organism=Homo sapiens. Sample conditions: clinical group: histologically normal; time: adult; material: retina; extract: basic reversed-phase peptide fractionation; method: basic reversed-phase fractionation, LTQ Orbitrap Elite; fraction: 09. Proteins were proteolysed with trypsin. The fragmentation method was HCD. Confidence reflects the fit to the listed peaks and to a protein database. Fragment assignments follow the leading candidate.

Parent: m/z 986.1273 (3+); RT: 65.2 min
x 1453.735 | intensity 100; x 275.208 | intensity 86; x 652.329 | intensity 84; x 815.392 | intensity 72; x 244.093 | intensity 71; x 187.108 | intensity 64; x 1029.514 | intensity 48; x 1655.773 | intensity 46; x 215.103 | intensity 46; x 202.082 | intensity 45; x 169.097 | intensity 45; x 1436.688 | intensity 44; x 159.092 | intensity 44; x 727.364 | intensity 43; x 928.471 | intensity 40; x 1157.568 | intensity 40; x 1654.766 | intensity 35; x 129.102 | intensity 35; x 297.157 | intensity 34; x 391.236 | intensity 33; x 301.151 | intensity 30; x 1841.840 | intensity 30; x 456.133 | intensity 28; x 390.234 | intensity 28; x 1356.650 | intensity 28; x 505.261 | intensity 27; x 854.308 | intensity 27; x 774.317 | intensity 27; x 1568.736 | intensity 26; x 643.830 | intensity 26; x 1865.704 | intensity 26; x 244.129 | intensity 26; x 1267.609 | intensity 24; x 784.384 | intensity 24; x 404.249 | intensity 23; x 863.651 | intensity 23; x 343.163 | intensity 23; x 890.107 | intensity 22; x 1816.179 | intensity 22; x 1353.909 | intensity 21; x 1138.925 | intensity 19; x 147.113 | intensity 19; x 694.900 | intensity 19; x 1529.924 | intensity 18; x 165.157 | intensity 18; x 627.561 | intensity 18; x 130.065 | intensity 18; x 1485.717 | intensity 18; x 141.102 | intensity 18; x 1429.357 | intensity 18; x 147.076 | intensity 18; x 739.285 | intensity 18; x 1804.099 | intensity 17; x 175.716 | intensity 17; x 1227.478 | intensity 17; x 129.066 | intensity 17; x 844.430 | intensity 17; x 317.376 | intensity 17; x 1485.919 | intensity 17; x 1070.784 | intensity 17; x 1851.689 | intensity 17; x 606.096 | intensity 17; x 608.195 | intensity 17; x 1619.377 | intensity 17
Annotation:
m/z 147.113: y1
m/z 275.208: y2
m/z 390.234: y3
m/z 505.261: y4
m/z 652.329: y5
m/z 815.392: y6
m/z 928.471: y7
m/z 1029.514: y8
m/z 1157.568: y9
m/z 1453.735: y12
m/z 727.364: y12(2+)
m/z 1568.736: y13
m/z 1655.773: y14
m/z 1841.840: y15
m/z 215.103: b2
m/z 343.163: b3
m/z 129.102: y1-H2O
m/z 244.129: y4-H2O(2+)
m/z 1267.609: y10-H2O
m/z 1436.688: y12-NH3
m/z 187.108: a2
m/z 141.102: int PA-CO
m/z 169.097: int PA
m/z 244.093: int DQ
m/z 297.157: int PAQ
m/z 159.092: imm W
Top candidate: VDQNDNTSLQWSN(+0.98)PAQQTLYFDDKK
Confidence: probable, 90%
Alternative assignments: none close
Modifications: deamidation on N13
Mass error: +2.6 ppm
Observed mass: 2955.360 Da
Order not fixed by the main ion series: V1-D2, N4-Q10, P14-Q16